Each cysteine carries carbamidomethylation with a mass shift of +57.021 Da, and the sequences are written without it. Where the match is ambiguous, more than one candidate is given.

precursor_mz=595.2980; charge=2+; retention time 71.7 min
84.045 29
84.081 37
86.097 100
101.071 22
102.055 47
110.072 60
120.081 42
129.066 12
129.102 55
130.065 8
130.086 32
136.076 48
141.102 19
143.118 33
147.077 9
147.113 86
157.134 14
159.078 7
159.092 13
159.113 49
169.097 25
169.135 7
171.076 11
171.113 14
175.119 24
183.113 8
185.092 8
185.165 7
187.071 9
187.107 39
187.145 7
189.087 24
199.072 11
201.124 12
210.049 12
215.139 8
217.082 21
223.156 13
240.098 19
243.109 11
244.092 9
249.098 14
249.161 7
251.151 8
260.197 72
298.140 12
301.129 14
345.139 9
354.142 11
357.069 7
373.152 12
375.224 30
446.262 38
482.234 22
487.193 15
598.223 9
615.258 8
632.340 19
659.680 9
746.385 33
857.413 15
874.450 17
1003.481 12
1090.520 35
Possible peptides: {"VSEQNWADIK": "confident, 99%"}
PTMs: none
Molecular formula: C52H80N14O18
Calculated monoisotopic mass: 1188.5775 Da
Error: +3.3 ppm
Intensity explained: 66%
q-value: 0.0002
From protein: Serine carboxypeptidase ctsa-3.1 (ctsa-3.1, P52716)
Species: Caenorhabditis elegans
Residues whose order the peaks leave open: none
Fragment assignments:
  147.113 y1+
  260.197 y2+
  375.224 y3+
  446.262 y4+
  632.340 y5+
  746.385 y6+
  874.450 y7+
  1003.481 y8+
  1090.520 y9+
  187.107 b2+
  129.102 y1-H2O+
  130.086 y1-NH3+
  857.413 y7-NH3+
  169.097 b2-H2O+
  298.140 b3-H2O+
  159.113 a2+
  159.078 internal AD-CO
  187.071 internal AD
  189.087 internal SE-CO
  199.072 internal SE-H2O
  217.082 internal SE
  243.109 internal QN
  301.129 internal NW
  345.139 internal SEQ
  373.152 internal WAD
  487.193 internal NWAD
  84.045 immonium E-H2O
  84.081 immonium K-NH3
  86.097 immonium L/I
  101.071 immonium Q
  102.055 immonium E
  159.092 immonium W

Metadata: The study covers Caenorhabditis elegans and Homo sapiens. The peptides result from digestion with trypsin. The instrument in this experiment was Q Exactive HF; ions were fragmented by HCD.